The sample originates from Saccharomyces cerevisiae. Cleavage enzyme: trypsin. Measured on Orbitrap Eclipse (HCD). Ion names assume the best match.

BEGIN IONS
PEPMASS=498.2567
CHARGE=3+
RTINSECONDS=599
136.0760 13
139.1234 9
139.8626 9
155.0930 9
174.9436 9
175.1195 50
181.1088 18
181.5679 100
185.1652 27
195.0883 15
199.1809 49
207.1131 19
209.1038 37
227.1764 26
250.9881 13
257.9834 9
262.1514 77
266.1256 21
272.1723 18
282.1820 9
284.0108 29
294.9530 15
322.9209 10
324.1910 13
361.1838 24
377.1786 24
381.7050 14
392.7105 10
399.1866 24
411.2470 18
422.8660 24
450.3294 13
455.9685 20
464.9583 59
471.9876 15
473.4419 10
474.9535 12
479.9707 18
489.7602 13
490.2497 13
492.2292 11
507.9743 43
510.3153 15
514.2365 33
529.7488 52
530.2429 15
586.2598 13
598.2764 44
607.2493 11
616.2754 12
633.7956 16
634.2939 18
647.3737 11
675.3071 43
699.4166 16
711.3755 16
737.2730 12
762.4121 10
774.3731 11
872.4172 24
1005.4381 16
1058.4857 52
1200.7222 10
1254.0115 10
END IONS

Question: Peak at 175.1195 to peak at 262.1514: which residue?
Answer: For a gap of 87.0319, the match is serine (S), with residue mass 87.0320.

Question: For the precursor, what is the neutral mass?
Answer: Computed: 1491.748 Da. Method: (m/z − 1.00728) × 3.

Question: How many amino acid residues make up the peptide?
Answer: It contains 13 residues.

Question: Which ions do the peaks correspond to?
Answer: 175.1195 is y1+, 199.1809 is a2+, 227.1764 is b2+, 262.1514 is y2+, 266.1256 is int(AHG), 377.1786 is y3+, 399.1866 is y10+++, 422.8660 is y11+++, 492.2292 is y8-H2O++, 514.2365 is y4+, 529.7488 is y9++, 598.2764 is y10++, 633.7956 is y11++, 634.2939 is y11++ iso1, 872.4172 is y7+, 1058.4857 is y9+

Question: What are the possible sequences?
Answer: IIAHGESTK[Acetyl]HDSR (prob. 99%)